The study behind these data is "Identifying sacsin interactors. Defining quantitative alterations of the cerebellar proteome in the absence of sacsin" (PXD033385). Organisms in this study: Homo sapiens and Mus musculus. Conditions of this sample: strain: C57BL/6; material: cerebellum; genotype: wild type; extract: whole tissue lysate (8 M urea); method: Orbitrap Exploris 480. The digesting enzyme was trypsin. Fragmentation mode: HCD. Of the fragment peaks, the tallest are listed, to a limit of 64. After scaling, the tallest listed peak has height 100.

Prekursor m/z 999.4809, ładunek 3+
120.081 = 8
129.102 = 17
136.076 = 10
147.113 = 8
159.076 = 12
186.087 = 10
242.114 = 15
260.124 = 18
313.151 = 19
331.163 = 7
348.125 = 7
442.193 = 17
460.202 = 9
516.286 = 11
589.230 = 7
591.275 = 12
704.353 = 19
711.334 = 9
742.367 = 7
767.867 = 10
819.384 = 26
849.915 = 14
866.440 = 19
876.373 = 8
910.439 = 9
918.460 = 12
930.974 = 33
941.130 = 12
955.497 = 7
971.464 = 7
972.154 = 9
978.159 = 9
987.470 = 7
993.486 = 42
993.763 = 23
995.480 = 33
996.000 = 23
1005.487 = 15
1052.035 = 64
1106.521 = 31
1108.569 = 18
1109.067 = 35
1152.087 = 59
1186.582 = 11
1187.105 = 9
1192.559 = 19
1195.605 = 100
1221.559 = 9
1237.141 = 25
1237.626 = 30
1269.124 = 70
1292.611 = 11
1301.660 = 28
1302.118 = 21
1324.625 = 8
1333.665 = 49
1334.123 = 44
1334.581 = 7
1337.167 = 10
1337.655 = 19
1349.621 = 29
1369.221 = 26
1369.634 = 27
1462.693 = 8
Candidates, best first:
1. TGTAEM[Oxidation]SSILEERILGADTSVDLEETGR | 0.99
Modified residues: oxidation on M6
Elemental formula: C122H206N34O51S
Cleavages seen: 22 of 27
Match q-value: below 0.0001
Observed mass: 2995.421 Da
Fragment assignments:
| m/z | ion |
|---|---|
| 159.076 | b(2) |
| 242.114 | b(3)-H2O |
| 260.124 | b(3) |
| 313.151 | b(4)-H2O |
| 331.163 | b(4) |
| 348.125 | int(AEM[Oxidation]) |
| 442.193 | b(5)-H2O |
| 460.202 | b(5) |
| 589.230 | b(6)-H2O |
| 591.275 | y(5) |
| 704.353 | y(6) |
| 711.334 | b(13)^2 |
| 767.867 | b(14)^2 |
| 819.384 | y(7) |
| 866.440 | y(16)^2 |
| 876.373 | b(9)-H2O |
| 918.460 | y(8) |
| 930.974 | y(17)^2 |
| 987.470 | y(9)-H2O |
| 993.486 | p-H2O^3 |
| 995.480 | y(18)^2 |
| 1005.487 | y(9) |
| 1052.035 | y(19)^2 |
| 1106.521 | y(10) |
| 1108.569 | y(20)^2 |
| 1109.067 | y(20)^2+i |
| 1152.087 | y(21)^2 |
| 1186.582 | y(22)-H2O^2 |
| 1187.105 | y(22)-NH3^2 |
| 1195.605 | y(22)^2 |
| 1221.559 | y(11) |
| 1269.124 | y(23)^2 |
| 1292.611 | y(12) |
| 1324.625 | y(24)-H2O^2 |
| 1333.665 | y(24)^2 |
| 1349.621 | y(13) |
| 1462.693 | y(14) |